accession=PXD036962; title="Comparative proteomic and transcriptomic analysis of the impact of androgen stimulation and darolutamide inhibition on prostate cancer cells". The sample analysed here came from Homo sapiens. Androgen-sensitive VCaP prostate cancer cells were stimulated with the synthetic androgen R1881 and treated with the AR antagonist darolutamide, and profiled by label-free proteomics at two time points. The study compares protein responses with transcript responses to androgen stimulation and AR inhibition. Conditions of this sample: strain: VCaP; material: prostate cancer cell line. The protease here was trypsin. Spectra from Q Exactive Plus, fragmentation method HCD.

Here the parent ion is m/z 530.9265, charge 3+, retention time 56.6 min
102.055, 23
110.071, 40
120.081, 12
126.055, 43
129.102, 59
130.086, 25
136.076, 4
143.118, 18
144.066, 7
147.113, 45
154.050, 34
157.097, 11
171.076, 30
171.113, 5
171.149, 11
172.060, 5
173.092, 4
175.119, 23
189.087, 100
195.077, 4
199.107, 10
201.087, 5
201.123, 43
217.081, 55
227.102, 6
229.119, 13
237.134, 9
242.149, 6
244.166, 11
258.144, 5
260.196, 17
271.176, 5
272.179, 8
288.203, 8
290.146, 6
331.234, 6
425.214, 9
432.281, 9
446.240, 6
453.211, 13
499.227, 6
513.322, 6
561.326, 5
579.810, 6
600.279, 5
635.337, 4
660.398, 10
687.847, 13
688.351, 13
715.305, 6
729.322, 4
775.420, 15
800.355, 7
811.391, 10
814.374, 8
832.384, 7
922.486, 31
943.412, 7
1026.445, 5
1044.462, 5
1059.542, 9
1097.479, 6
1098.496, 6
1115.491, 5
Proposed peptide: SESEVHFDVETAIK
Chance of being right: 99%
Other possibilities: -
Modifications: none
Chemical formula: C69H107N17O26
Precursor mass error: +0.2 ppm
Intensity explained: 61%
Bond coverage: 11 of 13
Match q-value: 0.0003
Measured neutral mass: 1589.758 Da
Marked peaks: a2 (189.087), y1-H2O (129.102), b2 (217.081), y1 (147.113), internal EV-CO (201.123), imm H (110.071), y8 (922.486), y1-NH3 (130.086), imm E (102.055), y2 (260.196), y7 (775.420), internal EV (229.119), y12(2+) 13C (688.351), y12(2+) (687.847), internal SEVH (453.211), imm F (120.081), y6 (660.398), y4 (432.281), y9 (1059.542), internal VH (237.134), internal VHFD (499.227), y3 (331.234), y10(2+) (579.810), y5 (561.326), internal TA (173.092)